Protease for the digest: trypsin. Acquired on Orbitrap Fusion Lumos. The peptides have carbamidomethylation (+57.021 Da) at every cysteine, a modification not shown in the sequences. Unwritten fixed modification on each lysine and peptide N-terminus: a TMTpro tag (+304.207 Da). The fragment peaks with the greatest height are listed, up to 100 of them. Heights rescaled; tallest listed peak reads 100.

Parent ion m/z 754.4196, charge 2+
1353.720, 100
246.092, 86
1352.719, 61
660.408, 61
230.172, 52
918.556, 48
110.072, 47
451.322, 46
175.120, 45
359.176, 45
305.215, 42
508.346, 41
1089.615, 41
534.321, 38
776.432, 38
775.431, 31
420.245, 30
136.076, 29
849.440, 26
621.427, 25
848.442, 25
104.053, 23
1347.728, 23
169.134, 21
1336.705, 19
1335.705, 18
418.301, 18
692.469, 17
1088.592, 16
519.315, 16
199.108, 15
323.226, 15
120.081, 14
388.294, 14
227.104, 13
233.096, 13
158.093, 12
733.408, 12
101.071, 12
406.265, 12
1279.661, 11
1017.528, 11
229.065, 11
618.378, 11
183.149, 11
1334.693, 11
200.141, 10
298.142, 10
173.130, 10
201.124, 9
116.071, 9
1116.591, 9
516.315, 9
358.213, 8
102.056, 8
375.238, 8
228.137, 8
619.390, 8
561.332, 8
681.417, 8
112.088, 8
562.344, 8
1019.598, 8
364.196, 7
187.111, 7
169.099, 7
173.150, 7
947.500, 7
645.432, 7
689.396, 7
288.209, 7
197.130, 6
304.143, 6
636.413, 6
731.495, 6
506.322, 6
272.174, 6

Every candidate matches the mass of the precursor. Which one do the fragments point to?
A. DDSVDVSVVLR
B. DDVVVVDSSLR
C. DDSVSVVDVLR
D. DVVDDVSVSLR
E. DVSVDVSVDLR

DVVDDVSVSLR, listed as D.

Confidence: confident
Annotation: {"112.088": "immonium R-NH3", "158.093": "y1-NH3", "175.120": "y1", "288.209": "y2", "305.215": "tag ion", "358.213": "y3-NH3", "375.238": "y3", "420.245": "b1", "519.315": "b2", "561.332": "y5", "618.378": "b3", "660.408": "y6", "733.408": "b4", "775.431": "y7", "848.442": "b5", "849.440": "b5 isotope", "947.500": "b6", "1088.592": "y10"}